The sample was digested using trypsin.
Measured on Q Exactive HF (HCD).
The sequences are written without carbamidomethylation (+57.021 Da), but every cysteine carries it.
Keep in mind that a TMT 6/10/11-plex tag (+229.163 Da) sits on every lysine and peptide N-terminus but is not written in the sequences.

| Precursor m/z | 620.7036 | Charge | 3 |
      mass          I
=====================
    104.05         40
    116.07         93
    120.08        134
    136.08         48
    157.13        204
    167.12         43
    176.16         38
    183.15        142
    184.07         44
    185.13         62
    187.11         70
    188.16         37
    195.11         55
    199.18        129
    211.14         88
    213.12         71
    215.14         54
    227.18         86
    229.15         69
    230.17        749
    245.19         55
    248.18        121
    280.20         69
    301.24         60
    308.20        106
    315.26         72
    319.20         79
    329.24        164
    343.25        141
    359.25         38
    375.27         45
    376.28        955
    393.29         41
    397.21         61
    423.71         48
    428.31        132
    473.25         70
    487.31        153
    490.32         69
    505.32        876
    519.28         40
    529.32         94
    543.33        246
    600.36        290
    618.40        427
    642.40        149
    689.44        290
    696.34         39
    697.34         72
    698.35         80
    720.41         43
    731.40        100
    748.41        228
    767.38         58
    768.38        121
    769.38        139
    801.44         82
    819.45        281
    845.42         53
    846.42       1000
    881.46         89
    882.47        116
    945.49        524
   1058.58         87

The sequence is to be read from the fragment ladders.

Neutral mass 1859.089 Da (precursor m/z 620.7036, 3+).

y series | from C-terminus | start H2O + H+ (19.018):
y1 376.28: +357.26 = K(+229.16)
y2 505.32: +129.04 = E
y3 618.40: +113.08 = L/I
y4 689.44: +71.04 = A
How far from the last y ion to MH+? 1170.66 = a gap, not read here

b ions: N-terminus first, starting mass one proton (1.007):
b1 329.24: +328.23 = V with the terminal +229.16
b2 428.31: +99.07 = V
b3 543.33: +115.02 = D
b4 600.36: +57.03 = G
b5 731.40: +131.04 = M
b6 846.42: +115.02 = D
b7 945.49: +99.07 = V
b8 1058.58: +113.09 = L/I

The complement of y 689.44 lies 113.08 from b 1058.58: L/I

So the match is VVDGMDVLLAIEK, and its mass works out to 1859.084 Da. Telling L from I takes more than these masses.

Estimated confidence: almost certain
Annotated peaks: immonium M at 104.05 | LA-CO internal at 157.13 | LA internal at 185.13 | LL-CO internal at 199.18 | LL internal at 227.18 | tag ion at 230.17 | a(1) at 301.24 | b(1) at 329.24 | y(1)-NH3 at 359.25 | y(1) at 376.28 | b(2) at 428.31 | y(2)-H2O at 487.31 | y(2) at 505.32 | b(3) at 543.33 | b(4) at 600.36 | y(3) at 618.40 | y(4) at 689.44 | b(5) at 731.40 | b(6) at 846.42 | b(7) at 945.49 | b(8) at 1058.58